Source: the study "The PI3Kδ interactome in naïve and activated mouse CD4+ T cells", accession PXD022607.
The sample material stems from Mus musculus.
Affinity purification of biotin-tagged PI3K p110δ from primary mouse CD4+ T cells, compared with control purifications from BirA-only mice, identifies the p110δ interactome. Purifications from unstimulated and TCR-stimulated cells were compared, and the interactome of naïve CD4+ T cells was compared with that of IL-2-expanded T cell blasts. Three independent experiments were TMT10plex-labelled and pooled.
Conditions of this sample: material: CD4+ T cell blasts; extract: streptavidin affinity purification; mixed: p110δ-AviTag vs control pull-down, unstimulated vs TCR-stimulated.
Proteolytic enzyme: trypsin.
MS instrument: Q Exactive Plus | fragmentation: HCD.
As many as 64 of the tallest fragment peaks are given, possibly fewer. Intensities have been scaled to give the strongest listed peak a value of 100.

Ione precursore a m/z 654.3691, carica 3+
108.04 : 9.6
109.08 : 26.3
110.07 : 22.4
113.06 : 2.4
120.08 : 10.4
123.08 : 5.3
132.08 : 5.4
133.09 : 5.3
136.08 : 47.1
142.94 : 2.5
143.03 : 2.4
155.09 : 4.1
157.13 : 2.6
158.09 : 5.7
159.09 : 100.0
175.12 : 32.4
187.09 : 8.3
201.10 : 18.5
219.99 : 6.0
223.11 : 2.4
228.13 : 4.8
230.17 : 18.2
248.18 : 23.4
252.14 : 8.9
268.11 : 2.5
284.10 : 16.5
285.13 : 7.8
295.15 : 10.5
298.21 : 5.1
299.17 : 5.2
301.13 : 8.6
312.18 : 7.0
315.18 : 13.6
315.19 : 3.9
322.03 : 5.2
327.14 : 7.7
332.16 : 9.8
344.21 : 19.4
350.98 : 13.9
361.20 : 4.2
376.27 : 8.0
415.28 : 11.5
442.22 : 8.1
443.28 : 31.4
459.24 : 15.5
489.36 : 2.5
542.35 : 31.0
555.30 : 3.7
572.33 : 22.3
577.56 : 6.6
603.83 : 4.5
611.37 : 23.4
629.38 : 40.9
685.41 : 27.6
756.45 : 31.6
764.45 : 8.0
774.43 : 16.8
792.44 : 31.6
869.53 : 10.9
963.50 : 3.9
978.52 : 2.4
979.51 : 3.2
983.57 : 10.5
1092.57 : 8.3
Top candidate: (tmt)-NVVSYWNLALIFHR, 99%
Modified residues: a TMT 6/10/11-plex tag on the N-terminus
Chemical formula: C91[13C]4H142N23[15N]O21
Theoretical neutral mass: 1960.0886 Da
Precursor error: -1.6 ppm
Intensity explained: 73%
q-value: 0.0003
Protein match: E3 SUMO-protein ligase RanBP2 (Ranbp2, Q9ERU9)
Fragment assignments:
m/z 175.12: y1
m/z 312.18: y2
m/z 459.24: y3
m/z 572.33: y4
m/z 685.41: y5
m/z 756.45: y6
m/z 869.53: y7
m/z 983.57: y8
m/z 344.21: b1
m/z 443.28: b2
m/z 542.35: b3
m/z 629.38: b4
m/z 792.44: b5
m/z 978.52: b6
m/z 1092.57: b7
m/z 158.09: y1-NH3
m/z 295.15: y2-NH3
m/z 442.22: y3-NH3
m/z 555.30: y4-NH3
m/z 611.37: b4-H2O
m/z 774.43: b5-H2O
m/z 415.28: a2
m/z 764.45: a5
m/z 228.13: int(NL)
m/z 285.13: int(FH)
m/z 298.21: int(LAL)
m/z 299.17: int(NLA)
m/z 301.13: int(WN)
m/z 110.07: imm. H
m/z 120.08: imm. F
m/z 136.08: imm. Y
m/z 159.09: imm. W
m/z 230.17: cleaved tag